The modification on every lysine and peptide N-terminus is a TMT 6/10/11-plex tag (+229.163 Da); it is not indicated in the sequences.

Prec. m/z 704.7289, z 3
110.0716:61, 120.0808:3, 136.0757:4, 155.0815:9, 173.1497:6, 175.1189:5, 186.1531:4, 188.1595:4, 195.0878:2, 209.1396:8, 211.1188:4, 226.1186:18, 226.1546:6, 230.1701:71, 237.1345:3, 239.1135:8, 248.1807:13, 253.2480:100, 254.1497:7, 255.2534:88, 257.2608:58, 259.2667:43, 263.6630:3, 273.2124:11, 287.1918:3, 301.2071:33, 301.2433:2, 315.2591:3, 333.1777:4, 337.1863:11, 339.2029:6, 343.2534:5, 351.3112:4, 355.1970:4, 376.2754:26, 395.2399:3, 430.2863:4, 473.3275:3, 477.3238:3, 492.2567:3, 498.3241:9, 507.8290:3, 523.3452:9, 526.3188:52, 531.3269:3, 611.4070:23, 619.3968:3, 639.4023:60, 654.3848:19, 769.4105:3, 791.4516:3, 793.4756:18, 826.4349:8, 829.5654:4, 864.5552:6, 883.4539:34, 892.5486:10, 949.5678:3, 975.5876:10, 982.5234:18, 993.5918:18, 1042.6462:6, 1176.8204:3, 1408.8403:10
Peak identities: 230.1701 is intact tag | 110.0716 is imm H | 639.4023 is b4 | 526.3188 is b3 | 883.4539 is y6 | 301.2071 is b1 | 376.2754 is y1 | 611.4070 is a4 | 654.3848 is y3 | 982.5234 is y7 | 226.1186 is int. PQ | 793.4756 is b6 | 993.5918 is b8 | 273.2124 is a1 | 975.5876 is b8-H2O | 892.5486 is b7 | 155.0815 is int. PG | 498.3241 is a3 | 523.3452 is y2 | 209.1396 is int. HV-CO | 826.4349 is y5 | 239.1135 is int. TH | 254.1497 is int. PGV | 864.5552 is a7 | 339.2029 is int. PQI | 211.1188 is int. TH-CO | 355.1970 is int. PGVT | 769.4105 is y4 | 237.1345 is int. HV | 492.2567 is int. PGVTH | 120.0808 is imm F
Interpretation: APQIPGVTHVGGDMFK [almost certain, 99%]
Modifications: only the fixed ones
Error: +2.1 ppm
Matched intensity: 58%
Protein's organism: Pisum sativum
Observed mass: 2111.165 Da
Order taken from the database: P2-Q3, P5-G6

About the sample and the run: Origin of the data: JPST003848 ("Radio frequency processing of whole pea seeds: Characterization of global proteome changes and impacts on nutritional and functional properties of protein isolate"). Origin (species): Lathyrus oleraceus subsp. oleraceus. Sample conditions: material: seed protein isolate. Enzymatic digestion was performed using trypsin. The spectra were recorded on Q Exactive.